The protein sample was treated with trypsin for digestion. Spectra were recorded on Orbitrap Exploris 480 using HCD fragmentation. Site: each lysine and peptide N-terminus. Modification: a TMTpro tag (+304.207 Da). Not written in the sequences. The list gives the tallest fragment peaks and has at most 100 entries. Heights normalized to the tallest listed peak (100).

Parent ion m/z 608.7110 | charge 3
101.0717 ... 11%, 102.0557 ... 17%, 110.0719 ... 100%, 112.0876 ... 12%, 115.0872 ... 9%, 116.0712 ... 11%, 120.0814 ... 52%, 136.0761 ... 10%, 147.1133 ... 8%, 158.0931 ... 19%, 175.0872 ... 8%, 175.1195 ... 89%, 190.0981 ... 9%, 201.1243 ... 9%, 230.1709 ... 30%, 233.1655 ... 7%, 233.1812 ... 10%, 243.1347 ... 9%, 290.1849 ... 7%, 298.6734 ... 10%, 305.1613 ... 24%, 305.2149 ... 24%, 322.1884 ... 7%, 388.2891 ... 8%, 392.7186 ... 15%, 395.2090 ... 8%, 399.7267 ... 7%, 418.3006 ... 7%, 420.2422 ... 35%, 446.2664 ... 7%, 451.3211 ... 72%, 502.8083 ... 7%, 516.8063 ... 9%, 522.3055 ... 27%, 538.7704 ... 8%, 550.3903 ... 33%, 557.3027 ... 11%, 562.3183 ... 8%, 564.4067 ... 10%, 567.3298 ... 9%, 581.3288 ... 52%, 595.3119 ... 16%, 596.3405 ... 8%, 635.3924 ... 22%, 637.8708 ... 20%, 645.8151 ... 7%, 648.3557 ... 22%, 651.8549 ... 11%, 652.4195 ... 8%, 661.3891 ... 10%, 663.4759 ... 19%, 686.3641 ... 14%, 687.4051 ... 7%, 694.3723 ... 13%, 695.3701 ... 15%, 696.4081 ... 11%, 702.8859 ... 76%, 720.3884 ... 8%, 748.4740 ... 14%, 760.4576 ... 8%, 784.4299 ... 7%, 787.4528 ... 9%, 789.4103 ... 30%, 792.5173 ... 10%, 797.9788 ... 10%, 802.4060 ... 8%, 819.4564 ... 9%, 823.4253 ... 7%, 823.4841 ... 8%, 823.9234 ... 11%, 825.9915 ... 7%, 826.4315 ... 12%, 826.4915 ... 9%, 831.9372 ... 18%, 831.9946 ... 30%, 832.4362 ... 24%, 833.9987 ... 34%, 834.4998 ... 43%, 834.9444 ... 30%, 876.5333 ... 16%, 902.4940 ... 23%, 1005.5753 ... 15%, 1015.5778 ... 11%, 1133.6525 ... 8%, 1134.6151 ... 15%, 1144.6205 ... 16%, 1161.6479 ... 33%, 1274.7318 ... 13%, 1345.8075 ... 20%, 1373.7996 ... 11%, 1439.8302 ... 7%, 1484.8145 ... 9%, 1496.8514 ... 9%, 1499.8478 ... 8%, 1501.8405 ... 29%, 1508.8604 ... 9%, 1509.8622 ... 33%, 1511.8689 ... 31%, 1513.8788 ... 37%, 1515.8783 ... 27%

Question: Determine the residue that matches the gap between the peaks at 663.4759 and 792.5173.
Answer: Measured gap 129.0414 versus residue mass 129.0426: a match to glutamate (E).

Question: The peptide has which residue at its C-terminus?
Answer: Residue: lysine (K).

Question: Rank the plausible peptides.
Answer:
1) SERELLEIVK, 99%

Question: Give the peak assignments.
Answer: immonium E (102.0557), immonium R-NH3 (112.0876), tag ion (305.2149), b4-NH3 2+ (395.2090), y1 (451.3211), b6 2+ (516.8063), y2 (550.3903), b7 2+ (581.3288), b8 2+ (637.8708), y8 2+ (652.4195), y3 (663.4759), b9 2+ (687.4051), b4-NH3 (789.4103), y4 (792.5173), b5-NH3 (902.4940), b6-NH3 (1015.5778), a7 (1133.6525), b7-NH3 (1144.6205), b7 (1161.6479), b8 (1274.7318), a9 (1345.8075), b9 (1373.7996)